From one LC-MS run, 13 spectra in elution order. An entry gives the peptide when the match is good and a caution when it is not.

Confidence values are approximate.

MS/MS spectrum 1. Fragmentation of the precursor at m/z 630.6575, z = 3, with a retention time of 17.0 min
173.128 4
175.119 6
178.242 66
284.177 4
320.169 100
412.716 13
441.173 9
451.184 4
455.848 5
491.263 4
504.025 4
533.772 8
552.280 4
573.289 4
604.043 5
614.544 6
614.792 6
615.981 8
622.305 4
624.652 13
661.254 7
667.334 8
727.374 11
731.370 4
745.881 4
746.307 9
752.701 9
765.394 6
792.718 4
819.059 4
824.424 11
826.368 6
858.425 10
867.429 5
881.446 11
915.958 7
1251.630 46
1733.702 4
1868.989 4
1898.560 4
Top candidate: RGPRGDP(+15.99)GTVGPP(+15.99)GPVGER
Match confidence: 40%
What each peak is: 320.169 = b6(2+), 1251.630 = y13, 624.652 = precursor-H2O(3+), 412.716 = y8(2+), 727.374 = y7, 824.424 = y8, 881.446 = y9, 858.425 = b18(2+), 533.772 = b11(2+), 667.334 = b14(2+), 765.394 = b16(2+), 175.119 = y1, 867.429 = y18(2+), 622.305 = b6-NH3, 573.289 = b12-H2O(2+)

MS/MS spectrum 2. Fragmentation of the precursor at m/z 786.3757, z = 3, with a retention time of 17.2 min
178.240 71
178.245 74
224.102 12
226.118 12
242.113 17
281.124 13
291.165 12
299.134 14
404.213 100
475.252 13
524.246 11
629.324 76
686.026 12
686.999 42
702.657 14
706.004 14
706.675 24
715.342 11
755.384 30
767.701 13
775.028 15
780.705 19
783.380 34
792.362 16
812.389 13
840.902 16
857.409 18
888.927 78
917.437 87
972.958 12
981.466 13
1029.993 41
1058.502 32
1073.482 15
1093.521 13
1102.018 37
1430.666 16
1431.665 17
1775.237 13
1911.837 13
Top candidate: GPSGPQGPGGPP(+15.99)GPKGNSGEPGAP(+15.99)GSK
Match confidence: 35%
What each peak is: 404.213 = y4, 917.437 = y21(2+), 888.927 = y20(2+), 629.324 = y7, 1029.993 = y23(2+), 1102.018 = y25(2+), 783.380 = y17(2+), 1058.502 = y24(2+), 780.705 = precursor-NH3(3+), 242.113 = b3, 792.362 = b10, 1073.482 = y12, 299.134 = b4, 706.004 = y24(3+), 281.124 = b4-H2O, 981.466 = y22(2+), 475.252 = y5, 291.165 = y3, 972.958 = y22-NH3(2+), 226.118 = int(PQ), 224.102 = b3-H2O, 524.246 = b6

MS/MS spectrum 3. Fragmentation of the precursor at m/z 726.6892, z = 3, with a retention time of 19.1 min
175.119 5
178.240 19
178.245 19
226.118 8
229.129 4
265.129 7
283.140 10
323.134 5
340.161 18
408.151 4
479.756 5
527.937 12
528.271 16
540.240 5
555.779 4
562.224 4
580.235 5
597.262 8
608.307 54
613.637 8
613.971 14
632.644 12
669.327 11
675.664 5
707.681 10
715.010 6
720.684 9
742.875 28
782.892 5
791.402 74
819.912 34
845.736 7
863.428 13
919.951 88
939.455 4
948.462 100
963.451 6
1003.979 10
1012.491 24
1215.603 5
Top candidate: GPQGP(+15.99)SGPP(+15.99)GVP(+15.99)GSP(+15.99)GSSRP(+15.99)GLR
Match confidence: 40%
What each peak is: 948.462 = y20(2+), 919.951 = y19(2+), 791.402 = y16(2+), 608.307 = y12(2+), 819.912 = y17(2+), 742.875 = y15(2+), 1012.491 = y21(2+), 340.161 = b4, 863.428 = y18(2+), 632.644 = y20(3+), 1003.979 = y21-NH3(2+), 707.681 = y22(3+), 283.140 = b3, 720.684 = precursor-H2O(3+), 597.262 = b7, 226.118 = int(PQ), 265.129 = b3-H2O, 963.451 = b11, 323.134 = b4-NH3, 580.235 = b7-NH3, 782.892 = y16-NH3(2+), 479.756 = y9(2+), 540.240 = b6, 1215.603 = y12, 175.119 = y1, 939.455 = y20-H2O(2+)

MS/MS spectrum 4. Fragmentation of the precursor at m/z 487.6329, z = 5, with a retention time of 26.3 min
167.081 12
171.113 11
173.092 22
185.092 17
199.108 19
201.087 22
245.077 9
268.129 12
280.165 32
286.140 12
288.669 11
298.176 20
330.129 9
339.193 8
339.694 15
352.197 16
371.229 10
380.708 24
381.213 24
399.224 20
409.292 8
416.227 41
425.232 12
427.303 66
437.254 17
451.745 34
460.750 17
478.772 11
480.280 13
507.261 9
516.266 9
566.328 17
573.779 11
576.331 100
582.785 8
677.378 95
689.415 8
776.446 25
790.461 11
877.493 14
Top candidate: AEEAGIGDTPSLEDEAAGHVTQAR(+10.01)
Match confidence: 60%
What each peak is: 416.227 = y8-H2O(2+), 451.745 = y9-H2O(2+), 280.165 = int(PSL-H2O), 380.708 = y7-H2O(2+), 201.087 = b2, 173.092 = a2, 399.224 = int(TPSL), 298.176 = int(PSL), 460.750 = y9(2+), 566.328 = y5-H2O, 352.197 = y6-H2O(2+), 286.140 = int(IGD), 425.232 = y8(2+), 573.779 = y11-H2O(2+), 516.266 = y10-H2O(2+), 330.129 = b3, 582.785 = y11(2+)

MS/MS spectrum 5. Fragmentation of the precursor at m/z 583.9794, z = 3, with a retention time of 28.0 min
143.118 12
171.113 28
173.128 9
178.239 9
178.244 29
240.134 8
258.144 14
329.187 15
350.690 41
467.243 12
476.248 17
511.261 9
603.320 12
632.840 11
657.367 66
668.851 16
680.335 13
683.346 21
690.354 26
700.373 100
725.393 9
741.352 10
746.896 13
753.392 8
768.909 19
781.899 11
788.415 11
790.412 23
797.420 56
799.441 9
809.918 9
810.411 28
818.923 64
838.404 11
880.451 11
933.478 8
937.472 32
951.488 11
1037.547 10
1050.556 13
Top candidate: IGSLDNITHVPGGGNK(+43.01)K
Match confidence: 75%
Alternatives: IGSLDNITHVPGGGNKK(+43.01), 10%
Too few site-determining ions to place the modification firmly.
What each peak is (best match): 700.373 = y7, 818.923 = y16(2+), 350.690 = y7(2+), 810.411 = y16-NH3(2+), 171.113 = b2, 690.354 = y13(2+), 790.412 = y15(2+), 683.346 = y7-NH3, 476.248 = b9(2+), 258.144 = b3, 1050.556 = b10, 746.896 = y14(2+), 603.320 = y6, 143.118 = a2, 467.243 = b9-H2O(2+), 951.488 = b9, 632.840 = y12(2+), 781.899 = y15-NH3(2+), 1037.547 = y10, 799.441 = y8, 809.918 = y16-H2O(2+), 240.134 = b3-H2O, 933.478 = b9-H2O

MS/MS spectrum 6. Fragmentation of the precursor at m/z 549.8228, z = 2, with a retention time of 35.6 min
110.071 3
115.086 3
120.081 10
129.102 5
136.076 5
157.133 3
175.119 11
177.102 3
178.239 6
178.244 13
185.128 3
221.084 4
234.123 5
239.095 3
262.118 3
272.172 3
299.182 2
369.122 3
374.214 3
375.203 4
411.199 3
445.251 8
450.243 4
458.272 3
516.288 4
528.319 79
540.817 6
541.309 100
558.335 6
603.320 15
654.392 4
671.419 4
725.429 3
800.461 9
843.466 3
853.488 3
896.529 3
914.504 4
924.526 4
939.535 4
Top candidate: (+43.01)-VRELIAQAR
Match confidence: 85%
Intensity explained: 50%
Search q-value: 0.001
What each peak is: 541.309 = b4, 175.119 = y1, 800.461 = y7, 445.251 = y4, 558.335 = y5, 540.817 = precursor-H2O(2+), 654.392 = b5, 671.419 = y6, 924.526 = b8, 939.535 = y8-NH3, 725.429 = b6, 115.086 = a1, 853.488 = b7, 896.529 = a8, 157.133 = int(IA-CO), 185.128 = int(IA), 411.199 = b3-NH3, 374.214 = y3, 299.182 = b2

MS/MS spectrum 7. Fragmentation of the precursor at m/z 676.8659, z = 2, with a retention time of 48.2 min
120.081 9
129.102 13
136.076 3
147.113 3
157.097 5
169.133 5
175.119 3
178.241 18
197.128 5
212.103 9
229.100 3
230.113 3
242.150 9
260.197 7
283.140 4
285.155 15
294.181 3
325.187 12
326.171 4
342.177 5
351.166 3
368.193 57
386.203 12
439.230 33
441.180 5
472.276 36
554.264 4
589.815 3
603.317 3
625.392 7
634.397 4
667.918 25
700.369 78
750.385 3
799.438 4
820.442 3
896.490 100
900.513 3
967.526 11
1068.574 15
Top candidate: (+43.01)-LQTAPVPMPDLK
Match confidence: 90%
Intensity explained: 80%
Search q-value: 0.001
What each peak is: 896.490 = y8, 700.369 = y6, 368.193 = b3-H2O, 472.276 = y4, 439.230 = b4-H2O, 1068.574 = y10, 285.155 = b2, 129.102 = a1, 386.203 = b3, 967.526 = y9, 212.103 = int(QT-H2O), 260.197 = y2, 441.180 = int(PMPD), 342.177 = y6-NH3(2+), 157.097 = b1, 197.128 = int(PV), 169.133 = int(PV-CO), 799.438 = y7, 554.264 = int(PMPDL), 326.171 = int(PDL), 589.815 = y11-H2O(2+), 603.317 = y5, 294.181 = int(PVP), 229.100 = int(PM), 230.113 = int(QT), 147.113 = y1

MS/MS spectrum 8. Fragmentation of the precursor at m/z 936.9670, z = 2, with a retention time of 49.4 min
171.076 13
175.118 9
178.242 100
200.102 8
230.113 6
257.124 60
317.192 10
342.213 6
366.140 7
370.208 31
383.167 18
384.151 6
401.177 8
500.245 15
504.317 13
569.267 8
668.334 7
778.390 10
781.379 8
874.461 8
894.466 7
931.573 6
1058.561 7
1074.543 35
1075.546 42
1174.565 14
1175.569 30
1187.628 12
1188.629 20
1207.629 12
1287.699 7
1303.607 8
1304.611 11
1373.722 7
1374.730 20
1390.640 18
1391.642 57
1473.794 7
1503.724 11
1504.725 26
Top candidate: (+43.01)-GVGIISEGNETVEDIAAR
Match confidence: 85%
Intensity explained: 27%
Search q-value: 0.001
What each peak is: 257.124 = b3, 370.208 = b4, 1390.640 = y13, 1174.565 = y11, 1304.611 = y12+i, 1503.724 = y14, 317.192 = y3, 175.118 = y1, 200.102 = b2, 874.461 = y8, 1303.607 = y12, 342.213 = a4

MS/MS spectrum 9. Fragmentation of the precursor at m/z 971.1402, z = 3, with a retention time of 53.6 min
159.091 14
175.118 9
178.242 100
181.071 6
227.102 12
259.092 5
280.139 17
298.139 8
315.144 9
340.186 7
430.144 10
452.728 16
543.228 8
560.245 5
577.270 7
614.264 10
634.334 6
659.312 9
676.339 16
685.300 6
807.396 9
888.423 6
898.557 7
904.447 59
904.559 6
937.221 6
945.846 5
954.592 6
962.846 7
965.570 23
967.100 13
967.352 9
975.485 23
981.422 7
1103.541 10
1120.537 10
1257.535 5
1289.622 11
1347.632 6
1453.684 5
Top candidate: (+43.01)-HVPEAVPEAFPELYWQAPPSYLGDR
Match confidence: 40%
What each peak is: 904.447 = y8, 975.485 = y9, 280.139 = b2, 452.728 = y8(2+), 676.339 = b6, 159.091 = W immonium, 227.102 = int(PE), 1289.622 = y11, 1103.541 = y10, 1120.537 = b10, 807.396 = y7, 175.118 = y1, 315.144 = int(WQ), 298.139 = int(PEA), 340.186 = int(PEL), 577.270 = b5, 181.071 = b1

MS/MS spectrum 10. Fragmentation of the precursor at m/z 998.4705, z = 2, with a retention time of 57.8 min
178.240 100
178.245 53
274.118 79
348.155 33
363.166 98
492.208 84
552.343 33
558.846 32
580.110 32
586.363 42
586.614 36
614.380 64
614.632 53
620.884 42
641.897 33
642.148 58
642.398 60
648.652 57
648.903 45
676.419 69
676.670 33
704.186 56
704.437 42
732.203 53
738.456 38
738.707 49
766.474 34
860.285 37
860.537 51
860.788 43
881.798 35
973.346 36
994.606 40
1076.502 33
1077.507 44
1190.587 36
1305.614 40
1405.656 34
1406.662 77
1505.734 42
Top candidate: (+43.01)-TFAEVTDLDNEVNNMLK
Match confidence: 40%
What each peak is: 363.166 = b3, 492.208 = b4, 274.118 = b2-H2O, 1077.507 = y9+i, 1405.656 = y12, 1076.502 = y9

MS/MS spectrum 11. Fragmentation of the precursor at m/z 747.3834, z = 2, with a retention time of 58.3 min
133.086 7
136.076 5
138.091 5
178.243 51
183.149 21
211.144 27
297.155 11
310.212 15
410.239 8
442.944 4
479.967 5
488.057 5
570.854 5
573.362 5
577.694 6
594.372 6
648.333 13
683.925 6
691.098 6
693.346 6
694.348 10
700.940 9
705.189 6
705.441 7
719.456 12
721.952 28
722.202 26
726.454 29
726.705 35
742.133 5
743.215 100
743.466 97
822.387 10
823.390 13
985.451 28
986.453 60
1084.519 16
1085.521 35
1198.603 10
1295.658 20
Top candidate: (+43.01)-GVPLVYEAFNWR
Match confidence: 35%
What each peak is: 985.451 = y7, 1084.519 = y8, 297.155 = b3, 822.387 = y6, 410.239 = b4, 693.346 = y5, 136.076 = Y immonium

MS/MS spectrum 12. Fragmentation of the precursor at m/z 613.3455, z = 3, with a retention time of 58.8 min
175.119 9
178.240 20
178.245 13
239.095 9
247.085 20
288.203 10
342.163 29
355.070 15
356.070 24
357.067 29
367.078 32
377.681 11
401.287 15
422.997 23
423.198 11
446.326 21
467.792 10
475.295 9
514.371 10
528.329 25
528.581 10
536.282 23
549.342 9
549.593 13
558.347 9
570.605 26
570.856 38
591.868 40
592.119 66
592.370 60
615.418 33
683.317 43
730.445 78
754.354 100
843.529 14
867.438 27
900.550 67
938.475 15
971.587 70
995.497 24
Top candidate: (+43.01)-EHLLM(+15.99)ALAGIDTLLIR
Match confidence: 75%
What each peak is: 754.354 = b6, 730.445 = y6, 971.587 = y9, 900.550 = y8, 683.317 = b5, 615.418 = y5, 342.163 = b5(2+), 867.438 = b7, 995.497 = b9, 536.282 = b4, 401.287 = y3, 938.475 = b8, 843.529 = y7, 423.198 = b3, 377.681 = b6(2+), 514.371 = y4, 288.203 = y2, 175.119 = y1

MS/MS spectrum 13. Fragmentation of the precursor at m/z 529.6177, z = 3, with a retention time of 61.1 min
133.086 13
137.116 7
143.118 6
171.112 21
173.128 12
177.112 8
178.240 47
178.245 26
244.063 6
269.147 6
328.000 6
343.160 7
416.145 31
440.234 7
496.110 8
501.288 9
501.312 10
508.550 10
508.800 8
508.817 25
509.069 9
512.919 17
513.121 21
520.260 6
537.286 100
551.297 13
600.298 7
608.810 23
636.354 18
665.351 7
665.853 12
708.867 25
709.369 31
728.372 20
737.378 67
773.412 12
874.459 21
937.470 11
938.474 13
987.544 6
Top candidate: IGSLDNITHVPGGGNK(+8.01)
Match confidence: 99%
Intensity explained: 58%
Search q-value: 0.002
What each peak is: 537.286 = y6, 737.378 = y15(2+), 709.369 = y14(2+)+i, 708.867 = y14(2+), 608.810 = y12(2+), 171.112 = b2, 874.459 = y9, 728.372 = y15-H2O(2+), 636.354 = y7, 551.297 = y11(2+), 773.412 = y8, 137.116 = y1-H2O, 600.298 = b6, 440.234 = y5, 343.160 = int(LDN), 665.351 = y13(2+), 269.147 = y6(2+), 520.260 = y6-NH3, 987.544 = y10, 143.118 = a2

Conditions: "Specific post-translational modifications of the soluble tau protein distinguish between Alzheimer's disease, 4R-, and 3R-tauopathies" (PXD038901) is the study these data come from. The sample was prepared from Homo sapiens. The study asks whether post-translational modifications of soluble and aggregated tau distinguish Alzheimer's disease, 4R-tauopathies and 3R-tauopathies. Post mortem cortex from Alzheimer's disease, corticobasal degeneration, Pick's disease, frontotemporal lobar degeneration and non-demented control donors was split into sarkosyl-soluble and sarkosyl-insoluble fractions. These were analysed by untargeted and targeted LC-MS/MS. Sarkosyl fractionation of cortex; soluble tau immunoprecipitated (HJ8.7), insoluble pellet urea-solubilised; trypsin digestion; nanoLC C18, Orbitrap Fusion Lumos, DDA HCD for PTMs and SureQuant PRM with AQUA peptides for isoforms. Experimental condition: material: post mortem brain cortex. The peptides result from digestion with trypsin. Acquisition details: instrument Orbitrap Fusion Lumos, fragmentation HCD.